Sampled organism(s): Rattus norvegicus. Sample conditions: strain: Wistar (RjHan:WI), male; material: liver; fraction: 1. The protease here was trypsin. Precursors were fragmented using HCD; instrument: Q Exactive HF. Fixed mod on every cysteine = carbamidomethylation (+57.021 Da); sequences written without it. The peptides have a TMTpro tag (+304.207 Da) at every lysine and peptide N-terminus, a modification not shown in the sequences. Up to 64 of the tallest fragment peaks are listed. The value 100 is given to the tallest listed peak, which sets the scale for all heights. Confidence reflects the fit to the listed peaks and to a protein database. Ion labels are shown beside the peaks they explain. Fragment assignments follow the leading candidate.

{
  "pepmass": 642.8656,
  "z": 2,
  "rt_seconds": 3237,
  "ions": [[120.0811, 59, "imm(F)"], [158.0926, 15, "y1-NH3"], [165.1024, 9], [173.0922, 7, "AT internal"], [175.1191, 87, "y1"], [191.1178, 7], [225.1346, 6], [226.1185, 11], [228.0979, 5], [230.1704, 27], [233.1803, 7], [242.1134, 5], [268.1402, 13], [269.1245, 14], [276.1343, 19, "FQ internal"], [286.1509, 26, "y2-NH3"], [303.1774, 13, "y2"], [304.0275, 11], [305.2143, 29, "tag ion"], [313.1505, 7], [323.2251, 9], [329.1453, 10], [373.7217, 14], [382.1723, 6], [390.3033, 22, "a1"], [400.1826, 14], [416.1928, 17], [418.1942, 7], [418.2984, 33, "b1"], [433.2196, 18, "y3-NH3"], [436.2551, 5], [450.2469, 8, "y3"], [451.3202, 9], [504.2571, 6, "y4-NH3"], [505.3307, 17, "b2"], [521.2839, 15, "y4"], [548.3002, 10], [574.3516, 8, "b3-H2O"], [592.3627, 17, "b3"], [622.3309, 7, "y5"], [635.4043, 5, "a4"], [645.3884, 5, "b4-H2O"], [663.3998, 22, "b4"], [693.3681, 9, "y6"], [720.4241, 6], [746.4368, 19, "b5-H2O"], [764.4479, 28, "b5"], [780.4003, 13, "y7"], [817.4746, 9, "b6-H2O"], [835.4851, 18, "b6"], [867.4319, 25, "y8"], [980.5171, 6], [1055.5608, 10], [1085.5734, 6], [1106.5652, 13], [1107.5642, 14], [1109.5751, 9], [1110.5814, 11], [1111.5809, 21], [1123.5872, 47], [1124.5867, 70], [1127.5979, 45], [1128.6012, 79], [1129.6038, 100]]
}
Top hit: LSSATAFQR
Est. probability: 99%
Also possible: none close
Chemical formula: C50[13C]7H94N14[15N]2O17; Monoisotopic mass: 1283.7158 Da; Share of listed intensity explained: 46%; Backbone bonds with an ion: 8 of 8; Protein: Microsomal glutathione S-transferase 1 (Mgst1, P08011); Organism: Rattus norvegicus; Observed mass: 1283.717 Da; Cleavage: one end was not made by the enzyme